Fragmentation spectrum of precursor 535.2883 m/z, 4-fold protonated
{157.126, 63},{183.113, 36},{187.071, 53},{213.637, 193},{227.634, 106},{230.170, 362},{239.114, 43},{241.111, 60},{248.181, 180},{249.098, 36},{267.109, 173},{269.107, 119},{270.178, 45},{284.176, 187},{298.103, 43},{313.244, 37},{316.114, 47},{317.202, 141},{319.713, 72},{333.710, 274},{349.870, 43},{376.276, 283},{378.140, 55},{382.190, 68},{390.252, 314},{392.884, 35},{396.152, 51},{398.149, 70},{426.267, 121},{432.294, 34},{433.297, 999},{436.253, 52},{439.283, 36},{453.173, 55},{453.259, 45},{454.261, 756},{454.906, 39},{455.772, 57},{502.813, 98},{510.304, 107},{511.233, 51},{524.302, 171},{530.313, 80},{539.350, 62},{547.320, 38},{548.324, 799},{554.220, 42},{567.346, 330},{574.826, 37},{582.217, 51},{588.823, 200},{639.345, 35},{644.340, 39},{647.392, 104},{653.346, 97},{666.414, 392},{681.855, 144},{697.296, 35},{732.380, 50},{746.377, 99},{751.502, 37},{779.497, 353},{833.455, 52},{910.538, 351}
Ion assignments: y(1) = 376.28 | y(2) = 433.30 | y(3) = 548.32 | y(4) = 647.39 | y(6) = 833.46 | b(1) = 317.20 | b(2) = 454.26 | b(2)^2 = 227.63 | b(3) = 567.35 | b(3)^2 = 284.18 | b(4) = 666.41 | b(4)^2 = 333.71 | b(5) = 779.50 | b(5)^2 = 390.25 | b(6) = 910.54 | b(6)^2 = 455.77 | b(7)^2 = 524.30 | b(7)^3 = 349.87 | b(8)^2 = 588.82 | b(8)^3 = 392.88 | b(9)^2 = 653.35 | b(10)^2 = 681.86 | b(10)^3 = 454.91 | b(11)^2 = 746.38 | y(3)-H2O = 530.31 | b(2)-H2O = 436.25 | b(9)-H2O^2 = 644.34 | a(2) = 426.27 | a(3) = 539.35 | a(5) = 751.50 | internal EG = 187.07 | internal HE-CO = 239.11 | internal MH-CO = 241.11 | internal HE-H2O = 249.10 | internal HE = 267.11 | internal MH = 269.11 | internal EEG-H2O = 298.10 | internal EEG = 316.11 | internal HEE-H2O = 378.14 | internal IMH = 382.19 | internal HEE = 396.15 | internal MHE = 398.15 | internal HEEG = 453.17 | internal IMHE = 511.23 | tag ion = 230.17
Assignment: [TMT6plex]-SHLVIMHEEGEVDGK[TMT6plex] (0.99)
Mass error: -0.1 ppm | Bond coverage: 14 of 14 | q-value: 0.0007 | Protein match: Vinculin (VCL, P18206) | Organism: Homo sapiens | Cleavage: one end was not made by the enzyme | Order taken from the database: none

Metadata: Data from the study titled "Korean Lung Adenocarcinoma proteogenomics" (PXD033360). This one is from Homo sapiens. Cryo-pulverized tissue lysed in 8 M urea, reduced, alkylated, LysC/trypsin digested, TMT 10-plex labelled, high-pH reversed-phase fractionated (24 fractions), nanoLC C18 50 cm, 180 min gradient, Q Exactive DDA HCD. Recorded for this sample: material: lung tissue; clinical group: never-smoker lung adenocarcinoma without EGFR or ALK alteration; extract: tryptic peptides, high-pH reversed-phase fraction, global proteome; fraction: 7. Digest: trypsin. Which instrument and fragmentation? Q Exactive and HCD.